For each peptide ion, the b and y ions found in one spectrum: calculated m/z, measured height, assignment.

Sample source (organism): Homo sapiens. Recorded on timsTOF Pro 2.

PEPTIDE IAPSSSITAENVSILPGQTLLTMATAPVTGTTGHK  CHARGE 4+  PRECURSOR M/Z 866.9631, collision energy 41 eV
• add_peak(442.241, 456) <y4>
• add_peak(456.245, 380) <b5>
• add_peak(535.285, 670) <y11^2>
• add_peak(543.289, 496) <y5>
• add_peak(600.310, 389) <y6>
• add_peak(656.361, 448) <b7>
• add_peak(701.358, 654) <y7>
• add_peak(757.409, 682) <b8>
• add_peak(800.426, 416) <y8>
• add_peak(897.479, 396) <y9>
• add_peak(968.516, 345) <y10>
• add_peak(991.522, 999) <y20^2>
• add_peak(1048.064, 571) <y21^2>
• add_peak(1069.564, 365) <y11>
• add_peak(1071.532, 389) <b11>
• add_peak(1104.606, 476) <y22^2>
• add_peak(1148.122, 341) <y23^2>
• add_peak(1170.600, 440) <b12>

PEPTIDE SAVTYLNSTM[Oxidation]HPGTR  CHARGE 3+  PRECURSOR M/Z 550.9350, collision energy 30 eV
• add_peak(258.145, 368) <b3>
• add_peak(333.188, 332) <y3>
• add_peak(408.195, 373) <y7^2>
• add_peak(430.241, 999) <y4>
• add_peak(508.733, 552) <y9^2>
• add_peak(565.275, 469) <y10^2>
• add_peak(567.300, 252) <y5>
• add_peak(646.806, 494) <y11^2>
• add_peak(688.319, 439) <b13^2>
• add_peak(697.330, 456) <y12^2>
• add_peak(714.335, 230) <y6>
• add_peak(746.864, 247) <y13^2>
• add_peak(782.383, 291) <y14^2>
• add_peak(815.383, 431) <y7>
• add_peak(902.415, 272) <y8>
• add_peak(1016.458, 360) <y9>
• add_peak(1129.542, 255) <y10>

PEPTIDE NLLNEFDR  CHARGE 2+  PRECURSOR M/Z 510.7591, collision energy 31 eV
• add_peak(290.146, 318) <y2>
• add_peak(341.218, 280) <b3>
• add_peak(437.214, 188) <y3>
• add_peak(566.257, 290) <y4>
• add_peak(584.304, 284) <b5>
• add_peak(680.300, 999) <y5>
• add_peak(793.384, 708) <y6>
• add_peak(906.468, 140) <y7>

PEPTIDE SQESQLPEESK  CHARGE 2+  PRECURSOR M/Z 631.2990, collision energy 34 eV
• add_peak(216.098, 999) <b2>
• add_peak(345.140, 510) <b3>
• add_peak(432.173, 572) <b4>
• add_peak(589.283, 812) <y5>
• add_peak(673.315, 687) <b6>
• add_peak(830.425, 484) <y7>
• add_peak(917.457, 510) <y8>

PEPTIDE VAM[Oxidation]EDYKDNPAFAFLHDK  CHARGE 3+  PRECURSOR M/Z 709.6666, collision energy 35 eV
• add_peak(318.148, 999) <b3>
• add_peak(399.199, 468) <y3>
• add_peak(439.232, 793) <y7^2>
• add_peak(512.283, 472) <y4>
• add_peak(523.277, 468) <y9^2>
• add_peak(541.727, 377) <b9^2>
• add_peak(590.253, 661) <b10^2>
• add_peak(637.812, 174) <y11^2>
• add_peak(659.351, 373) <y5>
• add_peak(725.281, 413) <b6>
• add_peak(730.388, 508) <y6>
• add_peak(783.391, 249) <y13^2>
• add_peak(877.457, 884) <y7>
• add_peak(905.426, 318) <y15^2>
• add_peak(948.494, 485) <y8>
• add_peak(968.403, 400) <b8>
• add_peak(978.943, 390) <y16^2>
• add_peak(990.943, 403) <b17^2>
• add_peak(1014.462, 508) <y17^2>
• add_peak(1045.547, 308) <y9>
• add_peak(1082.446, 498) <b9>

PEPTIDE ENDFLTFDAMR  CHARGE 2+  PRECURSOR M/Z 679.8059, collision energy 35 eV
• add_peak(244.093, 243) <b2>
• add_peak(359.120, 208) <b3>
• add_peak(377.197, 468) <y3>
• add_peak(492.223, 462) <y4>
• add_peak(506.188, 519) <b4>
• add_peak(639.292, 999) <y5>
• add_peak(740.340, 916) <y6>
• add_peak(853.424, 314) <y7>
• add_peak(1000.492, 308) <y8>
• add_peak(1115.519, 305) <y9>
• add_peak(1229.562, 406) <y10>

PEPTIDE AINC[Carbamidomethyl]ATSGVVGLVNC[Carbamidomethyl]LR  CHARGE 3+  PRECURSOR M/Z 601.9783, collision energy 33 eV
• add_peak(387.718, 319) <y6^2>
• add_peak(448.234, 509) <y3>
• add_peak(562.277, 302) <y4>
• add_peak(587.324, 375) <y11^2>
• add_peak(661.345, 999) <y5>
• add_peak(774.429, 216) <y6>
• add_peak(775.340, 333) <b8>
• add_peak(831.451, 734) <y7>
• add_peak(874.409, 166) <b9>
• add_peak(930.519, 242) <y8>

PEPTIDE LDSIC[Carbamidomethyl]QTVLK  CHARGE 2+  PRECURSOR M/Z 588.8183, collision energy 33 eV
• add_peak(229.118, 928) <b2>
• add_peak(316.150, 724) <b3>
• add_peak(359.265, 511) <y3>
• add_peak(429.234, 426) <b4>
• add_peak(460.313, 679) <y4>
• add_peak(588.372, 999) <y5>
• add_peak(717.324, 631) <b6>
• add_peak(748.402, 995) <y6>
• add_peak(818.371, 395) <b7>
• add_peak(861.486, 511) <y7>
• add_peak(917.440, 413) <b8>
• add_peak(948.518, 506) <y8>
• add_peak(1063.545, 537) <y9>

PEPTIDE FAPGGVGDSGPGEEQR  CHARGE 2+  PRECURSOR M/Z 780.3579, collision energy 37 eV
• add_peak(219.113, 303) <b2>
• add_peak(373.187, 999) <b4>
• add_peak(430.208, 373) <b5>
• add_peak(432.220, 252) <y3>
• add_peak(529.277, 279) <b6>
• add_peak(561.263, 346) <y4>
• add_peak(586.298, 228) <b7>
• add_peak(701.325, 384) <b8>
• add_peak(715.337, 561) <y6>
• add_peak(772.358, 666) <y7>
• add_peak(788.357, 196) <b9>
• add_peak(859.390, 400) <y8>
• add_peak(974.417, 156) <y9>
• add_peak(1031.439, 475) <y10>
• add_peak(1128.496, 390) <b13>
• add_peak(1187.529, 290) <y12>
• add_peak(1244.550, 86) <y13>
• add_peak(1341.603, 303) <y14>

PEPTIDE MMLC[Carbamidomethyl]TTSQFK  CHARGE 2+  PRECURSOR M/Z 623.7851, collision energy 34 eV
• add_peak(263.088, 535) <b2>
• add_peak(294.181, 245) <y2>
• add_peak(376.172, 931) <b3>
• add_peak(422.240, 426) <y3>
• add_peak(509.272, 761) <y4>
• add_peak(536.203, 656) <b4>
• add_peak(610.320, 400) <y5>
• add_peak(711.367, 739) <y6>
• add_peak(871.398, 988) <y7>
• add_peak(984.482, 999) <y8>
• add_peak(1115.522, 268) <y9>

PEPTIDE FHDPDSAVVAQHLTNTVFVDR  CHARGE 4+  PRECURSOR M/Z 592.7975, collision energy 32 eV
• add_peak(285.135, 268) <b2>
• add_peak(290.146, 245) <y2>
• add_peak(389.214, 151) <y3>
• add_peak(400.162, 209) <b3>
• add_peak(520.246, 132) <b10^2>
• add_peak(536.283, 999) <y4>
• add_peak(601.320, 334) <y10^2>
• add_peak(612.241, 107) <b5>
• add_peak(635.351, 154) <y5>
• add_peak(652.805, 225) <b12^2>
• add_peak(665.349, 145) <y11^2>
• add_peak(699.273, 180) <b6>
• add_peak(700.868, 190) <y12^2>
• add_peak(709.347, 132) <b13^2>
• add_peak(736.399, 165) <y6>
• add_peak(750.402, 134) <y13^2>
• add_peak(759.870, 148) <b14^2>
• add_peak(770.310, 200) <b7>
• add_peak(816.892, 161) <b15^2>
• add_peak(850.442, 92) <y7>
• add_peak(869.379, 85) <b8>
• add_peak(951.489, 200) <y8>
• add_peak(1201.632, 227) <y10>
• add_peak(1518.734, 72) <b14>

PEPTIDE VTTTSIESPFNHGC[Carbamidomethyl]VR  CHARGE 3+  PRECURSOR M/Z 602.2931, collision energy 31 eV
• add_peak(491.239, 513) <y4>
• add_peak(493.735, 919) <y8^2>
• add_peak(537.251, 490) <y9^2>
• add_peak(601.772, 602) <y10^2>
• add_peak(658.314, 553) <y11^2>
• add_peak(701.830, 687) <y12^2>
• add_peak(742.341, 477) <y6>
• add_peak(752.354, 593) <y13^2>
• add_peak(802.878, 441) <y14^2>
• add_peak(853.402, 999) <y15^2>
• add_peak(889.410, 433) <y7>
• add_peak(986.463, 490) <y8>
• add_peak(1202.537, 477) <y10>
• add_peak(1402.653, 268) <y12>